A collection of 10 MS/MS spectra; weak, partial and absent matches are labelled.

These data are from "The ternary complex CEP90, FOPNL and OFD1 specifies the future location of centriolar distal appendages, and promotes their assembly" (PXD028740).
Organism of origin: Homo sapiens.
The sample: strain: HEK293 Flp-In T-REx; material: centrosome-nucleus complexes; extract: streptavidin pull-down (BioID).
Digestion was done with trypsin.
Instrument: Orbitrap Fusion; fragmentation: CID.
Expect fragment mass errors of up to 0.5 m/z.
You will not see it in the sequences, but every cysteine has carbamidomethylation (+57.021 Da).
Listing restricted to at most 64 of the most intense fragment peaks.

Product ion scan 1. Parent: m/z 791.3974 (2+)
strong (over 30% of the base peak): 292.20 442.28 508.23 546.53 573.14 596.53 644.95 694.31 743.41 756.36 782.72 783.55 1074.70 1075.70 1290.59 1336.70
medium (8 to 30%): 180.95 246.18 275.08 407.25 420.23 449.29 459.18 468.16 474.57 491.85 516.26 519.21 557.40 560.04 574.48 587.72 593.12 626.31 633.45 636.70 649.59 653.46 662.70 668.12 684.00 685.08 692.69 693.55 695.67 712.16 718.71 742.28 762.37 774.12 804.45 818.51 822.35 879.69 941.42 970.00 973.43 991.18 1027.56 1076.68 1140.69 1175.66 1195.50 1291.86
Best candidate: YQDTPGVEHIPVVQ
Estimated confidence: near certain
Mods: none | Share of listed intensity explained: 32% | Precursor neutral mass: 1580.780 Da | Peptide ends: one end was not made by the enzyme | Order not fixed by the main ion series: Y1-Q2, P5-H9, P11-V12, V13-Q14
Fragment matches:
246.18 → y2
275.08 → b2-NH3
292.20 → b2
407.25 → b3
442.28 → y4
508.23 → b4
743.41 → b7-H2O
782.72 → prec-H2O++
804.45 → y7-NH3
1027.56 → b9
1074.70 → y10
1075.70 → y10 M+1
1140.69 → b10
1175.66 → y11
1290.59 → y12
1336.70 → b12

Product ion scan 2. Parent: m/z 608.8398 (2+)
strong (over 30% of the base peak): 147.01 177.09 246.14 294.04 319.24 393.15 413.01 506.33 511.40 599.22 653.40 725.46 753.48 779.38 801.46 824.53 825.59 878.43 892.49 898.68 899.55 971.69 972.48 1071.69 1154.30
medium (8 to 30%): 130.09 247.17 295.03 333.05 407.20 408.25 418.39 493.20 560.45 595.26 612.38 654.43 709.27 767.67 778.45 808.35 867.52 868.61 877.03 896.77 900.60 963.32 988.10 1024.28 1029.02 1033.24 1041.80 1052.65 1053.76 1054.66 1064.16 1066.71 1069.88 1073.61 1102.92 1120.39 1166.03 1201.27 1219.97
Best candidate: GFNPPVLVFVQ
Estimated confidence: near certain
Mods: none | Share of listed intensity explained: 32% | Precursor neutral mass: 1215.665 Da | Peptide ends: one end was not made by the enzyme | Order not fixed by the main ion series: G1-N3, P5-V6
Fragment matches:
130.09 → y1-NH3
147.01 → y1
177.09 → a2
246.14 → y2
319.24 → b3
393.15 → y3
595.26 → b6-NH3
612.38 → b6
725.46 → b7
801.46 → y7
824.53 → b8
898.68 → y8
899.55 → y8 M+1
971.69 → b9
1052.65 → b10-H2O

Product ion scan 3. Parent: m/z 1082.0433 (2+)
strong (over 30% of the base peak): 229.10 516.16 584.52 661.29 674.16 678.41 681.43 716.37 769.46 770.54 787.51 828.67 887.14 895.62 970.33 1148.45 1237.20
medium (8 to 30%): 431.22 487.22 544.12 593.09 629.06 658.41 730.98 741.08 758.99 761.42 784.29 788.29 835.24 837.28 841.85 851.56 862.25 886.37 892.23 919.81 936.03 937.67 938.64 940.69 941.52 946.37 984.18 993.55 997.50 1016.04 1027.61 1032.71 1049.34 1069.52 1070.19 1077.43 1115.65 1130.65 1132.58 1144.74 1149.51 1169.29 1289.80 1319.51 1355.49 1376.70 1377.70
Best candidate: LQNCTGIPLFETQPTYAPL
Estimated confidence: very likely
Mods: only the fixed ones | Share of listed intensity explained: 21% | Precursor neutral mass: 2162.072 Da | Peptide ends: one end was not made by the enzyme | Order not fixed by the main ion series: L1-C4, T5-G6, P8-L9, F10-Q13, P14-A17, P18-L19
Fragment matches:
229.10 → y2
516.16 → b4
661.29 → y6
674.16 → b6
787.51 → b7
997.50 → b9
1376.70 → y12
1377.70 → y12 M+1

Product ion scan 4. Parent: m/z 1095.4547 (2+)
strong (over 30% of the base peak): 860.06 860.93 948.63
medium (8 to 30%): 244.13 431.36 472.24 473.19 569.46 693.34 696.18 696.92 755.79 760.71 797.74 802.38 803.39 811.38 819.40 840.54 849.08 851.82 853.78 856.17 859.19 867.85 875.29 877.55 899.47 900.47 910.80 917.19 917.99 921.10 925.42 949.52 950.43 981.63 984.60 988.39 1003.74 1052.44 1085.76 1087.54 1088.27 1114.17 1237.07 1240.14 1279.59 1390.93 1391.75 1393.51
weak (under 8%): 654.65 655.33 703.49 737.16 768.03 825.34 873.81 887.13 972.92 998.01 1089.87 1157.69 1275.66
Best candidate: IDENPLDDNSEEEMEDAPK
Estimated confidence: toss-up
Precursor neutral mass: 2188.895 Da
Fragment matches:
244.13 → y2
472.24 → b4
569.46 → b5
654.65 → a6
797.74 → b7
802.38 → y7-NH3 or y14-H2O++
819.40 → y7
860.06 → y15++
917.19 → y16++
948.63 → y8
981.63 → y17++
1393.51 → y12

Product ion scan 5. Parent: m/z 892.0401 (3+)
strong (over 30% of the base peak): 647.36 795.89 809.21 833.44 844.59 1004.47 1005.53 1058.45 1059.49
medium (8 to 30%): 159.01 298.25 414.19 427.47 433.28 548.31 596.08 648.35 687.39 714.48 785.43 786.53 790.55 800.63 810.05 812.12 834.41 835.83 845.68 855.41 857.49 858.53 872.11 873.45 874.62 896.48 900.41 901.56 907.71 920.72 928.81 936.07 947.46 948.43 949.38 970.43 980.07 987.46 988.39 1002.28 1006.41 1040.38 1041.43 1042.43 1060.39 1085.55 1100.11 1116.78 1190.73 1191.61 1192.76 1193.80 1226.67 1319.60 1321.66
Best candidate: SADPNSDWNAPAEEWGNWVDEER
Estimated confidence: near certain
Mods: none | Share of listed intensity explained: 56% | Precursor neutral mass: 2673.098 Da | Peptide ends: one end was not made by the enzyme | Order not fixed by the main ion series: S1-D7, P11-A12, E14-W15, E21-R23
Fragment matches:
433.28 → y3
548.31 → y4
647.36 → y5
648.35 → y5 M+1
687.39 → b7
809.21 → y13++
833.44 → y6
834.41 → y6 M+1
844.59 → y14++
855.41 → b8-H2O or b16-H2O++
873.45 → b8
874.62 → b8 M+1
901.56 → y15++
947.46 → y7
948.43 → y7 M+1
970.43 → b9-NH3
987.46 → b9
988.39 → b9 M+1
1004.47 → y8
1005.53 → y8 M+1
1040.38 → b10-H2O
1041.43 → b10-NH3
1042.43 → b10-NH3 M+1
1058.45 → b10
1059.49 → b10 M+1
1226.67 → b12
1319.60 → y10

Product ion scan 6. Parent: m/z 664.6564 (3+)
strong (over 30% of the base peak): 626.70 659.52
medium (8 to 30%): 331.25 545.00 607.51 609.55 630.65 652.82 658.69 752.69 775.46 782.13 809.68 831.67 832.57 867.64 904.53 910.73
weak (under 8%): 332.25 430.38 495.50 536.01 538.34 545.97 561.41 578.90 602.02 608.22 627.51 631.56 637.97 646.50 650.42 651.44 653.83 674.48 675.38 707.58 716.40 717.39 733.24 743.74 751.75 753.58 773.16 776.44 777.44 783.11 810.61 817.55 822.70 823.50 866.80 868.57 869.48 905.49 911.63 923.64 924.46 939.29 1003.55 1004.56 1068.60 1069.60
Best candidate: N[Deamidated]GSDDQDKKVETLMVPSK
Estimated confidence: toss-up
Lower-ranked matches: NGSDDQ[Deamidated]DKKVETLMVPSK [long shot]
The peaks do not settle the modification site.
Precursor neutral mass: 1990.947 Da
Fragment matches (best match):
331.25 → y3
430.38 → y4
545.00 → b10++
561.41 → y5
607.51 → y16+++
609.55 → b11++
626.70 → y17+++
630.65 → y11++
658.69 → prec-H2O+++
674.48 → y6
733.24 → b7
775.46 → y7
776.44 → y7 M+1
782.13 → b14++
809.68 → y14++
831.67 → b15++
904.53 → y8
905.49 → y8 M+1
910.73 → y16++
923.64 → b17++
1003.55 → y9
1004.56 → y9 M+1

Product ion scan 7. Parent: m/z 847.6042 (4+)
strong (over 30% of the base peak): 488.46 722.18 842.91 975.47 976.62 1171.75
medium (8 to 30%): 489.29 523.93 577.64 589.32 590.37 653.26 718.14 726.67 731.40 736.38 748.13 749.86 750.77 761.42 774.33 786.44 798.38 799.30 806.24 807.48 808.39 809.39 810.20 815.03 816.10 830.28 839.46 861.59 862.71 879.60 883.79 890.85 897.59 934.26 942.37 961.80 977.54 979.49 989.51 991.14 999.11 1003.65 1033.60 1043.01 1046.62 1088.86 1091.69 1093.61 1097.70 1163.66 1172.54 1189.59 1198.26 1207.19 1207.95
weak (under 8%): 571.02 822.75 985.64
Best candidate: AEKPMDNSESSEESSDSADSEEAPAAM[Oxidation]TAAQAK
Estimated confidence: very likely
Mods: oxidation on M27 | Share of listed intensity explained: 34% | Precursor neutral mass: 3386.388 Da | Order not fixed by the main ion series: A1-N7, S8-S14, S15-D19, S20-E22, P24-A25, A29-K33
Fragment matches:
488.46 → y5
489.29 → y5 M+1
589.32 → y6
736.38 → y7
761.42 → b14++
786.44 → b7
807.48 → y8
934.26 → y19++
975.47 → y10
976.62 → y10 M+1
985.64 → b9-NH3
999.11 → b19++
1046.62 → y11
1171.75 → b22++
1207.19 → b23++

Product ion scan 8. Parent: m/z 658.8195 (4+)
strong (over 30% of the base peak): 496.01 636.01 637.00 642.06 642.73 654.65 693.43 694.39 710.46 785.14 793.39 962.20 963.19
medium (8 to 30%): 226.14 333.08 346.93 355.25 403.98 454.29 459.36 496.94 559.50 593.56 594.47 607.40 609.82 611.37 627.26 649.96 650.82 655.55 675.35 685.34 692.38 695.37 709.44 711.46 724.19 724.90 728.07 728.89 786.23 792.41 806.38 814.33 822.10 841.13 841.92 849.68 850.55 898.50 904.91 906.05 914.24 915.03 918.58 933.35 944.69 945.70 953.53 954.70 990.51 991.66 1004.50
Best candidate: QKPQEVPQENGM[Dioxidation]EDPSISFSKPK
Estimated confidence: very likely
Mods: dioxidation on M12 | Share of listed intensity explained: 44% | Precursor neutral mass: 2631.249 Da | Order not fixed by the main ion series: Q1-E5, P7-Q8, G11-D14, P15-S16, S18-F19, S20-K23
Fragment matches:
459.36 → y4
496.01 → y9++
611.37 → b5
642.06 → y17+++
654.65 → prec-H2O++++
692.38 → b6-H2O
693.43 → y6
694.39 → y6 M+1
710.46 → b6
711.46 → b6 M+1
728.07 → y13++
785.14 → y14++
806.38 → y7
822.10 → b14++
849.68 → y15++
962.20 → y17++
990.51 → y9
991.66 → y9 M+1

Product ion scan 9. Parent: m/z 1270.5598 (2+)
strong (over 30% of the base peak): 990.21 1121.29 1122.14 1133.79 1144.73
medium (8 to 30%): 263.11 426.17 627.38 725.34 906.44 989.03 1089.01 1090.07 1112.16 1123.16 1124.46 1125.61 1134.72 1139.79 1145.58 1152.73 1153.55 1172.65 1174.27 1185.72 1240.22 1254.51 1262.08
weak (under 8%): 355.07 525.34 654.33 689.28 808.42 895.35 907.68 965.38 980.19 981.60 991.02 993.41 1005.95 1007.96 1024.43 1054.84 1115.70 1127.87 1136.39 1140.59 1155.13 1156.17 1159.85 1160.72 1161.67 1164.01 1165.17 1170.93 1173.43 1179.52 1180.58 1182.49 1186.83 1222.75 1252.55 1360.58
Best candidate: VAEPGAEATSSTGEESGSEHPPAVPM[Oxidation]
Estimated confidence: toss-up
Lower-ranked matches: VAEPGAEATSSTGEESGSEHPPAVP[Oxidation]M [long shot]
The peaks do not settle the modification site.
Precursor neutral mass: 2539.105 Da
Fragment matches (best match):
263.11 → y2
426.17 → a5
525.34 → b6
627.38 → y6
654.33 → b7
725.34 → b8
808.42 → b9-H2O
895.35 → b10-H2O
1090.07 → b23++
1112.16 → y23-H2O++
1121.29 → y23++
1124.46 → y11
1125.61 → y11 M+1
1139.79 → b24++
1185.72 → y24++

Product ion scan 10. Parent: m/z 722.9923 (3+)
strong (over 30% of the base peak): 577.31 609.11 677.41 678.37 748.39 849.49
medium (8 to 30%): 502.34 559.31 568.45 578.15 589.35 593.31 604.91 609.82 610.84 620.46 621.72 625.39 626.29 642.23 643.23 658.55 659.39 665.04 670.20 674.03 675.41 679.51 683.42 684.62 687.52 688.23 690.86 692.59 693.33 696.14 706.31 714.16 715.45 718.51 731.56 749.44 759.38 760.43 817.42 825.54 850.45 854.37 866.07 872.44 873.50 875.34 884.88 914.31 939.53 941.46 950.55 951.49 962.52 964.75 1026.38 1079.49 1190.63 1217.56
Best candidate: AAEETGEALSEETTAGEQSTR
Estimated confidence: near certain
Mods: none | Share of listed intensity explained: 43% | Precursor neutral mass: 2165.955 Da | Peptide ends: one end was not made by the enzyme | Order not fixed by the main ion series: A1-T5, E7-A8, E17-R21
Fragment matches:
502.34 → b5
559.31 → b6
604.91 → y11++
609.11 → b12++
620.46 → y5
677.41 → y6
678.37 → y6 M+1
748.39 → y7
749.44 → y7 M+1
759.38 → b8
760.43 → b8 M+1
849.49 → y8
850.45 → y8 M+1
872.44 → b9
873.50 → b9 M+1
941.46 → b10-H2O
950.55 → y9
951.49 → y9 M+1
1079.49 → y10
1217.56 → b12